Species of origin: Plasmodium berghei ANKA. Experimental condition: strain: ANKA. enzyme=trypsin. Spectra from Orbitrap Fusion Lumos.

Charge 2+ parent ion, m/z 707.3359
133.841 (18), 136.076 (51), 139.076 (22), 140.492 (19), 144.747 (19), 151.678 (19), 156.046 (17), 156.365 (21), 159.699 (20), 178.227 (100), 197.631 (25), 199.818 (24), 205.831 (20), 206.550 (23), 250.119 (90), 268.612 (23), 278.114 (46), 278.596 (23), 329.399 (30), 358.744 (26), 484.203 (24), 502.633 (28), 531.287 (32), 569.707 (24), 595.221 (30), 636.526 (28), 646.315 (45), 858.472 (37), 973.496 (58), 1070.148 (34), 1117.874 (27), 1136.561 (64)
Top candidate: NYYDVLDIENR
Posterior probability: 99%
Monoisotopic mass: 1412.6572 Da
Matched intensity: 40%
Cleavages seen: 5 of 10
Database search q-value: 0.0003
From protein: Dynein heavy chain, putative (PBANKA_0416100, A0A509AED0)
Position in protein: 5037-5047
Taxon: Plasmodium berghei
Annotated peaks:
133.841 18 unassigned
136.076 51 imm. Y
139.076 22 unassigned
140.492 19 unassigned
144.747 19 unassigned
151.678 19 unassigned
156.046 17 unassigned
156.365 21 unassigned
159.699 20 unassigned
178.227 100 unassigned
197.631 25 unassigned
199.818 24 unassigned
205.831 20 unassigned
206.550 23 unassigned
250.119 90 a2
268.612 23 unassigned
278.114 46 b2
278.596 23 unassigned
329.399 30 unassigned
358.744 26 unassigned
484.203 24 unassigned
502.633 28 unassigned
531.287 32 y4
569.707 24 unassigned
595.221 30 unassigned
636.526 28 unassigned
646.315 45 y5
858.472 37 y7
973.496 58 y8
1070.148 34 unassigned
1117.874 27 unassigned
1136.561 64 y9